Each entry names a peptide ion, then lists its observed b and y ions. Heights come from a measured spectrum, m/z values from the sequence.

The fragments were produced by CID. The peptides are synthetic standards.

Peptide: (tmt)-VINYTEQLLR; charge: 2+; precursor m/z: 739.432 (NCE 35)
{1149.626, 1.00} y9;{1036.542, 0.56} y8;{949.519, 0.51} b6;{529.346, 0.47} y4;{329.239, 0.44} b1;{1077.578, 0.37} b7;{556.366, 0.30} b3;{922.499, 0.30} y7;{1303.746, 0.30} b9;{1190.662, 0.29} b8
{442.323, 0.26} b2;{719.429, 0.26} b4;{820.477, 0.26} b5;{401.287, 0.17} y3;{759.436, 0.15} y6;{658.388, 0.08} y5;{288.203, 0.03} y2;{518.775, 0.02} y8^2;{575.317, 0.02} y9^2

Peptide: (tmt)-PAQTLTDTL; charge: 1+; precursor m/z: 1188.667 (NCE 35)
{956.525, 1.00} b7;{526.319, 0.33} b3;{627.366, 0.33} b4;{740.450, 0.33} b5;{841.498, 0.24} b6;{1057.573, 0.19} b8;{398.260, 0.10} b2

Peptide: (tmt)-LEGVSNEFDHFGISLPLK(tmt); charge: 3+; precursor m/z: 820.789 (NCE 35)
{586.413, 1.00} y3;{343.254, 0.67} b1;{679.333, 0.62} b10^2;{781.378, 0.62} b12^2;{837.920, 0.52} b13^2;{786.529, 0.45} y5;{752.867, 0.43} b11^2;{956.634, 0.40} y7;{1220.600, 0.33} b9;{937.978, 0.29} b15^2
{376.276, 0.19} y1;{699.497, 0.19} y4;{873.475, 0.19} y13^2;{881.436, 0.19} b14^2;{958.504, 0.17} b7;{489.360, 0.14} y2;{1103.703, 0.14} y8;{1105.573, 0.12} b8;{620.884, 0.10} y9^2;{899.613, 0.10} y6
{628.387, 0.07} b4;{829.462, 0.07} b6;{472.297, 0.05} b2;{715.419, 0.02} b5;{986.504, 0.02} b16^2;{1059.557, 0.02} y17^2;{1357.659, 0.02} b10

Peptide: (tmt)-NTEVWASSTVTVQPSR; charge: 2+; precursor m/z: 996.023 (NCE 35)
{1318.675, 1.00} y12;{574.303, 0.84} b3;{673.372, 0.73} b4;{1132.596, 0.69} y11;{1061.559, 0.62} y10;{930.488, 0.54} b6;{974.527, 0.53} y9;{859.451, 0.52} b5;{1417.743, 0.44} y13;{687.378, 0.26} y6
{887.495, 0.21} y8;{1017.520, 0.18} b7;{1632.843, 0.17} b13;{1647.834, 0.16} y15;{344.213, 0.15} b1;{1546.786, 0.15} y14;{359.204, 0.14} y3;{445.261, 0.14} b2;{786.447, 0.14} y7;{487.262, 0.13} y4
{1304.668, 0.11} b10;{586.331, 0.09} y5;{1205.600, 0.09} b9;{1405.716, 0.09} b11;{659.841, 0.07} y12^2;{1104.552, 0.06} b8;{1504.785, 0.06} b12;{1816.928, 0.05} b15;{773.897, 0.04} y14^2;{444.251, 0.03} y8^2
{487.767, 0.03} y9^2;{531.283, 0.03} y10^2;{824.420, 0.02} y15^2;{566.801, 0.01} y11^2

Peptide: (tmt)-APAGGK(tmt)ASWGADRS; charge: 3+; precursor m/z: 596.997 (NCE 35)
{744.891, 1.00} y13^2;{764.420, 0.71} b12^2;{301.207, 0.15} b1;{262.151, 0.14} y2;{549.837, 0.13} b8^2;{642.877, 0.10} b9^2;{671.388, 0.10} b10^2;{706.906, 0.10} b11^2;{506.321, 0.08} b7^2;{470.803, 0.06} b6^2
{660.847, 0.06} y11^2;{691.316, 0.03} y6;{696.365, 0.03} y12^2;{778.348, 0.03} y7;{469.297, 0.02} b3;{505.237, 0.02} y5;{849.385, 0.02} y8;{526.319, 0.01} b4;{583.340, 0.01} b5;{632.336, 0.01} y10^2

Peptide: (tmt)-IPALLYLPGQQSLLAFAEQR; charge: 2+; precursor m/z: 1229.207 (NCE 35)
{1444.754, 1.00} y13;{1013.660, 0.44} b7;{900.576, 0.29} b6;{1557.838, 0.23} y14;{1720.902, 0.22} y15;{737.512, 0.18} b5;{624.428, 0.12} b4;{1833.986, 0.11} y16;{1058.083, 0.09} y19^2;{1347.702, 0.05} y12
{511.344, 0.04} b3;{721.363, 0.04} y6;{1034.563, 0.04} y9;{650.326, 0.03} y5;{834.447, 0.03} y7;{1162.621, 0.03} y10;{1737.051, 0.03} b14;{1808.088, 0.03} b15;{1947.070, 0.03} y17;{343.254, 0.02} b1
{503.257, 0.02} y4;{722.881, 0.02} y13^2;{947.531, 0.02} y8;{1295.792, 0.02} b10;{1623.967, 0.02} b13;{1290.680, 0.01} y11;{1423.851, 0.01} b11;{1955.157, 0.01} b16

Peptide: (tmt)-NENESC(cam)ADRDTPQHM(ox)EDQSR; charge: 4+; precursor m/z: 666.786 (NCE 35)
{873.881, 1.00} b13^2;{710.802, 0.89} b10^2;{622.770, 0.53} y10^2;{628.609, 0.47} b14^3;{634.279, 0.32} y5;{761.326, 0.32} b11^2;{390.210, 0.26} y3;{459.690, 0.26} y7^2;{781.315, 0.26} y6;{505.892, 0.21} y12^3
{758.978, 0.21} b17^3;{716.341, 0.16} b4;{505.237, 0.11} y4;{572.246, 0.11} y9^2;{677.621, 0.11} b15^3;{720.635, 0.11} b16^3;{801.664, 0.11} b18^3;{851.366, 0.11} y14^2;{918.373, 0.11} y7;{942.411, 0.11} b14^2
{1149.468, 0.11} b8;{391.161, 0.05} y6^2;{473.256, 0.05} b2;{587.299, 0.05} b3;{731.296, 0.05} y18^3;{803.373, 0.05} b5;{974.897, 0.05} y16^2

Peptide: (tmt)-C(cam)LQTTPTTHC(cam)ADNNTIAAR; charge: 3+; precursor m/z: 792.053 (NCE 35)
{771.360, 1.00} y14^2;{759.411, 0.84} y7;{1105.505, 0.41} y10;{833.439, 0.33} b5;{945.475, 0.33} y9;{715.342, 0.26} b10^2;{621.786, 0.25} y11^2;{808.374, 0.18} b12^2;{750.860, 0.16} b11^2;{635.327, 0.13} b9^2
{732.391, 0.13} b4;{874.438, 0.13} y8;{1132.587, 0.13} b8;{631.344, 0.11} b3;{1031.539, 0.10} b7;{645.368, 0.08} y6;{922.417, 0.08} b14^2;{1065.001, 0.08} b17^2;{1100.520, 0.08} b18^2;{1242.564, 0.08} y11
{672.310, 0.07} y12^2;{722.833, 0.07} y13^2;{865.395, 0.07} b13^2;{503.285, 0.05} b2;{821.884, 0.05} y15^2;{972.941, 0.05} b15^2;{1029.483, 0.05} b16^2;{317.193, 0.03} y3;{390.201, 0.03} b1;{531.325, 0.03} y5
{930.492, 0.03} b6;{992.979, 0.03} y18^2;{1343.612, 0.03} y12;{1429.677, 0.03} b10;{872.408, 0.02} y16^2;{936.437, 0.02} y17^2;{1269.646, 0.02} b9;{1541.713, 0.02} y14

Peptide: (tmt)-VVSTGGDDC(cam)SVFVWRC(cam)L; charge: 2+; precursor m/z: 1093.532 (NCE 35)
{1226.581, 1.00} y9;{960.484, 0.93} b8;{845.457, 0.73} b7;{1341.608, 0.56} y10;{880.450, 0.31} y6;{1758.757, 0.30} y15;{1027.985, 0.29} b16^2;{428.307, 0.27} b2;{1857.826, 0.26} y16;{634.313, 0.24} y4
{1552.751, 0.24} b13;{1066.550, 0.23} y8;{733.381, 0.21} y5;{947.970, 0.21} b15^2;{1453.683, 0.21} b12;{1570.678, 0.21} y13;{329.239, 0.19} b1;{1306.615, 0.19} b11;{515.339, 0.17} b3;{979.518, 0.11} y7
{1671.725, 0.11} y14;{616.387, 0.10} b4;{673.408, 0.10} b5;{730.430, 0.09} b6;{929.417, 0.09} y16^2;{1207.546, 0.09} b10;{1513.656, 0.09} y12;{1738.831, 0.07} b14;{785.842, 0.06} y13^2;{1120.514, 0.06} b9
{1456.635, 0.06} y11;{448.234, 0.04} y3;{533.779, 0.04} y8^2;{757.332, 0.03} y12^2;{836.366, 0.03} y14^2;{613.794, 0.01} y9^2;{879.882, 0.01} y15^2

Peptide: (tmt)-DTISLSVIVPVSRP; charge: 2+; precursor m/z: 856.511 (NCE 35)
{798.980, 1.00} b13^2;{767.477, 0.22} y7;{1157.698, 0.16} b9;{555.325, 0.15} y5;{684.417, 0.14} y13^2;{1058.630, 0.13} b8;{953.578, 0.12} y9;{1153.694, 0.12} y11;{646.361, 0.10} b4;{654.393, 0.10} y6
{759.445, 0.10} b5;{945.545, 0.10} b7;{846.477, 0.09} b6;{1367.826, 0.09} y13;{446.245, 0.08} b2;{345.197, 0.06} b1;{559.329, 0.06} b3;{866.546, 0.06} y8;{1066.662, 0.06} y10;{458.272, 0.04} y4
{1266.778, 0.04} y12;{633.893, 0.03} y12^2;{477.293, 0.02} y9^2;{359.204, 0.01} y3;{577.351, 0.01} y11^2;{1254.751, 0.01} b10

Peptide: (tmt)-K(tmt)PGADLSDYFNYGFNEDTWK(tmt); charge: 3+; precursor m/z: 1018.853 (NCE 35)
{915.477, 1.00} b12^2;{833.946, 0.88} b11^2;{1225.605, 0.75} y8;{621.858, 0.55} b8^2;{943.988, 0.51} b13^2;{776.924, 0.47} b10^2;{1196.578, 0.42} b17^2;{587.428, 0.36} b1;{663.403, 0.36} y3;{778.430, 0.34} y4
{703.390, 0.31} b9^2;{464.287, 0.27} b5^2;{376.276, 0.26} y1;{1074.544, 0.25} b15^2;{1139.065, 0.25} b16^2;{1234.566, 0.23} y19^2;{1502.711, 0.23} y10;{1247.102, 0.21} b18^2;{562.355, 0.20} y2;{1388.668, 0.19} y9
{1168.584, 0.18} y7;{1340.142, 0.17} b19^2;{907.472, 0.16} y5;{927.566, 0.15} b5;{1242.709, 0.12} b8;{1405.773, 0.10} b9;{1812.843, 0.10} y12;{906.925, 0.08} y12^2;{1040.651, 0.08} b6;{1649.780, 0.08} y11
{825.393, 0.07} y11^2;{1552.841, 0.07} b10;{613.306, 0.06} y8^2;{812.539, 0.06} b4;{1666.884, 0.06} b11;{520.829, 0.05} b6^2;{564.345, 0.05} b7^2;{694.838, 0.05} y9^2;{1007.955, 0.04} y14^2;{1127.682, 0.03} b7
{294.218, 0.02} b1^2;{684.481, 0.02} b2;{741.502, 0.02} b3;{751.859, 0.02} y10^2;{1122.010, 0.02} y16^2;{1157.529, 0.02} y17^2;{1829.947, 0.02} b12;{1886.969, 0.02} b13;{1021.515, 0.01} y6;{1064.497, 0.01} y15^2

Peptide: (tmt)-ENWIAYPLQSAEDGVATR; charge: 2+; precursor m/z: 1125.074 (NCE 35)
{1243.628, 1.00} y12;{1006.520, 0.76} b6;{843.456, 0.75} b5;{503.294, 0.59} y5;{772.419, 0.42} b4;{659.335, 0.41} b3;{1477.728, 0.41} y14;{1406.691, 0.36} y13;{1746.854, 0.21} b13;{1590.812, 0.16} y15
{473.256, 0.14} b2;{905.432, 0.13} y9;{1033.491, 0.11} y10;{1103.572, 0.11} b7;{359.213, 0.08} b1;{1776.891, 0.08} y16;{618.321, 0.06} y6;{818.400, 0.06} y8;{1216.656, 0.06} b8;{1344.715, 0.06} b9
{1146.575, 0.04} y11;{1890.934, 0.04} y17;{1631.827, 0.03} b12;{1902.943, 0.03} b15;{1431.747, 0.02} b10;{1502.784, 0.02} b11;{888.949, 0.01} y16^2;{945.971, 0.01} y17^2